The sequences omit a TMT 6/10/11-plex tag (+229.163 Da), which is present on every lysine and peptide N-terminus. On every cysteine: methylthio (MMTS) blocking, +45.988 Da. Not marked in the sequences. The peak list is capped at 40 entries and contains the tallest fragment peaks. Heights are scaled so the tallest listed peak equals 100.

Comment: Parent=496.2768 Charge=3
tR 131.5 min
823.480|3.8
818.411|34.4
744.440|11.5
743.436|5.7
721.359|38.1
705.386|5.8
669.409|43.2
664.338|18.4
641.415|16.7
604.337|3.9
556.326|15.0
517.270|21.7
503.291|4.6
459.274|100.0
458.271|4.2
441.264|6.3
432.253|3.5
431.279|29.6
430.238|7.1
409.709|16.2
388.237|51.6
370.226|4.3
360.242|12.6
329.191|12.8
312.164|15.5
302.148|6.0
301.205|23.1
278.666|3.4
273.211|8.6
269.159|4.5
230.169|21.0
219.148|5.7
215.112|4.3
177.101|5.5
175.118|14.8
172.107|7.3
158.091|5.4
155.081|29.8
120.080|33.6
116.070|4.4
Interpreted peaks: y1+ at 175.118; y3+ at 329.191; y4+ at 430.238; y5+ at 517.270; y6+ at 664.338; y7+ at 721.359; y8+ at 818.411; y8++ at 409.709; b1+ at 301.205; b2+ at 388.237; b3+ at 459.274; b4+ at 556.326; b5+ at 669.409; b7+ at 823.480; y1-NH3+ at 158.091; y2-NH3+ at 215.112; y3-NH3+ at 312.164; b2-H2O+ at 370.226; b3-H2O+ at 441.264; a1+ at 273.211; a2+ at 360.242; a3+ at 431.279; a5+ at 641.415; PG internal at 155.081; PGF internal at 302.148; F immonium at 120.080; tag ion at 230.169
Putative peptide: ASAPLPGFSTPGR
Estimated confidence: 0.99
Also possible: -
PTMs: only the fixed ones
Chemical formula: C64[13C]4H108N17[15N]O19
Mass error: -3.8 ppm
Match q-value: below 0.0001
Protein match: Heat shock protein beta-6 (Hspb6, P97541)
Position in protein: 15-27
Taxon: Rattus norvegicus
Measured neutral mass: 1485.809 Da

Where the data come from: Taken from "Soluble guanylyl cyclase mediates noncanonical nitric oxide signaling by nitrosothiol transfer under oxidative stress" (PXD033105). Species in the dataset: Mus musculus and Rattus norvegicus. Enzymatic digestion was performed using trypsin. Tandem mass spectra were obtained on Q Exactive HF.